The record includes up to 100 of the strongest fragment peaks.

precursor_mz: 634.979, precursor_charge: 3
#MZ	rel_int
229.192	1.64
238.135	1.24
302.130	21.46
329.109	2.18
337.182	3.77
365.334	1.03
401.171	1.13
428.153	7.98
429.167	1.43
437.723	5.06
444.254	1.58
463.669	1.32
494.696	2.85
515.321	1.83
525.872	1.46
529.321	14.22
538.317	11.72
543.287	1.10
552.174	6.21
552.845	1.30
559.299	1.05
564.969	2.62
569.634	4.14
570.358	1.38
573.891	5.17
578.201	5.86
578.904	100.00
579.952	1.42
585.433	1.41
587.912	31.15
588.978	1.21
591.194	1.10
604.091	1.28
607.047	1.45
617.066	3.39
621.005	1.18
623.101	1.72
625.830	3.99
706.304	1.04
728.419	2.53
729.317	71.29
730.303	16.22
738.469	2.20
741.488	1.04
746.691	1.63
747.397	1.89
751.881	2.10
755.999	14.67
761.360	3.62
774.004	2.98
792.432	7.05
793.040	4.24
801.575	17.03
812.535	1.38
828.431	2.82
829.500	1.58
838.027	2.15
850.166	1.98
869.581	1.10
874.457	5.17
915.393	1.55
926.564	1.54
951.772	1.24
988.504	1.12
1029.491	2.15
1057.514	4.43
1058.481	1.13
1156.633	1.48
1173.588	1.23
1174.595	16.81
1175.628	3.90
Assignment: (tmt)-EC(cam)ELINSVPAC(cam)VPW (confidence 0.75) or none of these (confidence 0.25)
Assignments: y6 at 729.317; b4 at 761.360; y7 at 828.431; b5 at 874.457; b6 at 988.504; y9 at 1029.491; b7-H2O at 1057.514; b7-NH3 at 1058.481; b8 at 1174.595

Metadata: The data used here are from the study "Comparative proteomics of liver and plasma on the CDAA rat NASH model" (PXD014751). The sample under study is from Rattus norvegicus. Sample details: strain: Han Wistar (RjHan:WI); time: 12 weeks on diet; diet: CDAA and CSAA animals mixed in one TMT plex. The proteins underwent trypsin digestion. Spectra from Orbitrap Fusion Lumos, fragmentation method CID.